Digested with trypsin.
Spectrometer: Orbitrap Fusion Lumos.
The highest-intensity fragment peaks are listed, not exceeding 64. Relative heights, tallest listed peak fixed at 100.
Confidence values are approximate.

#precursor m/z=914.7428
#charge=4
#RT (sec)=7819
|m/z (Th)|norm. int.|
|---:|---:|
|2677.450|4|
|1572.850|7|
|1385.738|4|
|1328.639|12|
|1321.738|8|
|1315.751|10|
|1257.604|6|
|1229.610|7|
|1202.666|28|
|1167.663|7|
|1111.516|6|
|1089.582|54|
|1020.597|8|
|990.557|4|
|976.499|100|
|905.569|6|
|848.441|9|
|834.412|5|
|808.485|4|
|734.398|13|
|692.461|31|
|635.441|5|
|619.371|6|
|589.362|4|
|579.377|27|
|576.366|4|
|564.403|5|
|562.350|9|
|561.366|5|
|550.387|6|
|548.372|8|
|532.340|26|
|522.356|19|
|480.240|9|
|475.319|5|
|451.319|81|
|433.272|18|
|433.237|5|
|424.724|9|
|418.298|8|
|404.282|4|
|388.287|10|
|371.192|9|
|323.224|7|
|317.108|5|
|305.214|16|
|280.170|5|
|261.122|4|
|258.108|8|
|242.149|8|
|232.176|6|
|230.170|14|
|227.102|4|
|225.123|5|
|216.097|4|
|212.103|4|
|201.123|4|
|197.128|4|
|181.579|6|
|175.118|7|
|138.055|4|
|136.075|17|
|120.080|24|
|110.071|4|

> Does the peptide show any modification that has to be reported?
Yes. Modification(s): a TMTpro tag on the N-terminus, oxidation on M20 and a TMTpro tag on K28.

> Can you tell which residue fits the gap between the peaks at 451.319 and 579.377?
The interval measures 128.058 and matches glutamine (Q), residue mass 128.059.

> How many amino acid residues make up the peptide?
Length: 28 residues.

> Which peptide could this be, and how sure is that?
(+304.21)-QVSDNQLLLQELGSGDGVIM(+15.99)AFDNVLQK(+304.21) (confidence 99%)

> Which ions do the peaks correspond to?
976.499 → b6+
451.319 → y1+
1089.582 → b7+
692.461 → y3+
1202.666 → b8+
579.377 → y2+
532.340 → b2+
120.080 → Imm-F
433.272 → b1+
305.214 → tag ion
734.398 → b4+
1315.751 → b9+
371.192 → int LQE
848.441 → b5+
562.350 → y2-NH3+
1020.597 → y6+
1321.738 → y9-CH4SO+
258.108 → int QE
242.149 → int QL
1167.663 → y7+
1572.850 → b11+
905.569 → y5+
619.371 → b3+
317.108 → int SDN
561.366 → y2-H2O+
1385.738 → y9+

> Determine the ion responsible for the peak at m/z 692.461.
The signal at m/z 692.461 is annotated y3+: the last 3 residues (LQK), charge 1+.

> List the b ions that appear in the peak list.
b1, b2, b3, b4, b5, b6, b7, b8, b9 and b11.

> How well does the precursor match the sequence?
The m/z should be 914.7429 in theory, so the error is -0.1 ppm.

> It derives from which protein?
Utrophin (Utrn, E9Q6R7), residues 2371 to 2398.